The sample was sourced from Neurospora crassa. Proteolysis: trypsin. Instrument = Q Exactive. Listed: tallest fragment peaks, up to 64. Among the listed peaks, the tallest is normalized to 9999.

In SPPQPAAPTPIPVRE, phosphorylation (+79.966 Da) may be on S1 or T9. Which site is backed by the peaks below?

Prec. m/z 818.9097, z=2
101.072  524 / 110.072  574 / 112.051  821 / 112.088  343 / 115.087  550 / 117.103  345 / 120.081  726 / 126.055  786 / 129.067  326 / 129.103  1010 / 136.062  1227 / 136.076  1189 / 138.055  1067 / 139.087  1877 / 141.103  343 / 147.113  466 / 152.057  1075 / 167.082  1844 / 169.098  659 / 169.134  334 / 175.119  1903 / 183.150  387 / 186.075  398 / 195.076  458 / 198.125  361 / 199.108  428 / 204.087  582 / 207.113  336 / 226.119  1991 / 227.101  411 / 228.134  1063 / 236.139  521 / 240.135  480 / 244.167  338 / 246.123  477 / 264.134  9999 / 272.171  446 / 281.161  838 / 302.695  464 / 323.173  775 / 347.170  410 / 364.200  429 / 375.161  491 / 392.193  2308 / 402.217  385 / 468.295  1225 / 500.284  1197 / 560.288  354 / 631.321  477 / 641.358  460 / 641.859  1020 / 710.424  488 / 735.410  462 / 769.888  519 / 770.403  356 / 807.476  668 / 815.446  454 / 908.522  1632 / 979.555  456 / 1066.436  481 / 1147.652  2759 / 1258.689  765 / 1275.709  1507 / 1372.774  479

S1 is the site: S(ph)PPQPAAPTPIPVRE. Putting the modification on S1 matches y(8) at 908.522, y(11) at 1147.652 and y(12) at 1275.709; putting it on T9 does not.

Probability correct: 99%
Matched peaks:
ion	m/z
Q immonium	101.072
R-NH3 immonium	112.088
int(PA-CO)	141.103
b(2)-H3PO4	167.082
int(PA)	169.098
int(PQ-CO)	198.125
int(PT)	199.108
int(PQ)	226.119
int(PAA)	240.135
b(3)-H3PO4	264.134
int(PPQ)	323.173
b(4)-H3PO4	392.193
y(4)	500.284
b(6)-H3PO4	560.288
b(7)-H3PO4	631.321
y(6)	710.424
y(14)++	735.410
y(8)	908.522
y(9)	979.555
y(11)	1147.652
y(12)-NH3	1258.689
y(12)	1275.709
y(13)	1372.774